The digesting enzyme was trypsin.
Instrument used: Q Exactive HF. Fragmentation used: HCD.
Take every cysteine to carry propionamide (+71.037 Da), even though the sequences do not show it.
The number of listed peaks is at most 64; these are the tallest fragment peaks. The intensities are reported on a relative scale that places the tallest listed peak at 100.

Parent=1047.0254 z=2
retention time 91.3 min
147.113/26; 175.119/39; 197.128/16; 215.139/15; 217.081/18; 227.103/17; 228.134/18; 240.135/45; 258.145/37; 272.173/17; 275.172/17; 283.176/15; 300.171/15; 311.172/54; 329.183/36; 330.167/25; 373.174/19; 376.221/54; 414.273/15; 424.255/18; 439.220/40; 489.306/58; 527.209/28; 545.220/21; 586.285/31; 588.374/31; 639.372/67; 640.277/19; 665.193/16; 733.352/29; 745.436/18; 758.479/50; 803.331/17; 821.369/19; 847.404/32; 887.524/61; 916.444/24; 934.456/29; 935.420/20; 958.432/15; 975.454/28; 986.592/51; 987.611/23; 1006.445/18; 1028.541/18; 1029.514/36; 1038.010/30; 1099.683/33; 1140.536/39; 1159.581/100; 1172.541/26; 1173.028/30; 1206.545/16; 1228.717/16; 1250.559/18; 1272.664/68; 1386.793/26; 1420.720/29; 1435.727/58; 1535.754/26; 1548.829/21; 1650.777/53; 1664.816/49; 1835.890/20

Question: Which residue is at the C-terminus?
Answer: Lysine, symbol K.

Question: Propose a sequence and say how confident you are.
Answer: EKDGDLYILAQNFFYEK
Reliability: good

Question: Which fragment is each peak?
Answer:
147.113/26 y1; 175.119/39 ?; 197.128/16 ?; 215.139/15 ?; 217.081/18 ?; 227.103/17 ?; 228.134/18 ?; 240.135/45 b2-H2O; 258.145/37 b2; 272.173/17 ?; 275.172/17 ?; 283.176/15 ?; 300.171/15 ?; 311.172/54 ?; 329.183/36 ?; 330.167/25 ?; 373.174/19 b3; 376.221/54 ?; 414.273/15 ?; 424.255/18 ?; 439.220/40 y3; 489.306/58 ?; 527.209/28 b5-H2O; 545.220/21 b5; 586.285/31 y4; 588.374/31 ?; 639.372/67 ?; 640.277/19 ?; 665.193/16 ?; 733.352/29 y5; 745.436/18 ?; 758.479/50 ?; 803.331/17 ?; 821.369/19 b7; 847.404/32 y6; 887.524/61 ?; 916.444/24 b8-H2O; 934.456/29 b8; 935.420/20 ?; 958.432/15 y7-NH3; 975.454/28 y7; 986.592/51 ?; 987.611/23 ?; 1006.445/18 ?; 1028.541/18 ?; 1029.514/36 b9-H2O; 1038.010/30 parent-H2O²⁺; 1099.683/33 ?; 1140.536/39 ?; 1159.581/100 y9; 1172.541/26 ?; 1173.028/30 ?; 1206.545/16 ?; 1228.717/16 ?; 1250.559/18 ?; 1272.664/68 y10; 1386.793/26 ?; 1420.720/29 ?; 1435.727/58 y11; 1535.754/26 ?; 1548.829/21 y12; 1650.777/53 ?; 1664.816/49 ?; 1835.890/20 y15

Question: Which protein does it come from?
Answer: Heparan sulfate 2-O-sulfotransferase 1 (HS2ST1, Q7LGA3), residues 334 to 350.

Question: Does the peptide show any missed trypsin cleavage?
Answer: 1 left uncut: after K2.